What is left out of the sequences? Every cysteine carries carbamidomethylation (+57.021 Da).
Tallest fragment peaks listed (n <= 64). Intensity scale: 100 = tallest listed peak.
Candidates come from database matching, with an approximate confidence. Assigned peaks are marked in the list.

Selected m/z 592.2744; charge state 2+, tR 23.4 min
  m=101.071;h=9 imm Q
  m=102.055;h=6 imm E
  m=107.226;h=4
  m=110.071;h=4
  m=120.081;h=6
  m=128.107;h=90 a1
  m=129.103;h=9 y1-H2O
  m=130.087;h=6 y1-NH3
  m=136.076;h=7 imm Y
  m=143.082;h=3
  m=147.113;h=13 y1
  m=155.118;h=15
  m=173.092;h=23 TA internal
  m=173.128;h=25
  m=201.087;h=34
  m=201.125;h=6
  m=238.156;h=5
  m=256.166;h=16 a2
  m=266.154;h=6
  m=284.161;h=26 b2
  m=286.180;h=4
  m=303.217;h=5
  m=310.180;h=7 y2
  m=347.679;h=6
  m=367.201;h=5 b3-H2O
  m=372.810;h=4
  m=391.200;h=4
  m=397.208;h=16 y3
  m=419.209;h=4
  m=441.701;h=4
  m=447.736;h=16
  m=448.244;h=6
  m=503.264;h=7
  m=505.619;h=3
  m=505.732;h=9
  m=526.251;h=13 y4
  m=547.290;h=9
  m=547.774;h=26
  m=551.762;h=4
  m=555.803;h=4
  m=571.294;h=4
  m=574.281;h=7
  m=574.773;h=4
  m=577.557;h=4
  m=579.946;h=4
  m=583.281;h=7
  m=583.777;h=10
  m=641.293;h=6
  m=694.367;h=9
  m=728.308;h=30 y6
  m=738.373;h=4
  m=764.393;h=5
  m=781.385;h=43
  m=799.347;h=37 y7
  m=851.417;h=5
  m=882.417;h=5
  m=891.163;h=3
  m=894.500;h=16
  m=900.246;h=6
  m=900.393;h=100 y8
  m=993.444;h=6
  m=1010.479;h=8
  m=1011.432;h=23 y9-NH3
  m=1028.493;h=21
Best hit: [Acetyl]-LQTASDESYK
P(correct): 99%
Share of listed intensity explained: 52% | Cleavages seen: 7 of 9 | Protein match: Spectrin alpha chain, non-erythrocytic 1 (SPTAN1, Q13813) | Protein positions: 1571-1580 | Organism: Homo sapiens | Observed mass: 1182.534 Da | Residues the ladder does not order: L1-Q2, S5-D6

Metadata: Sample species: Homo sapiens. Digestion: trypsin. How were the ions fragmented? By HCD.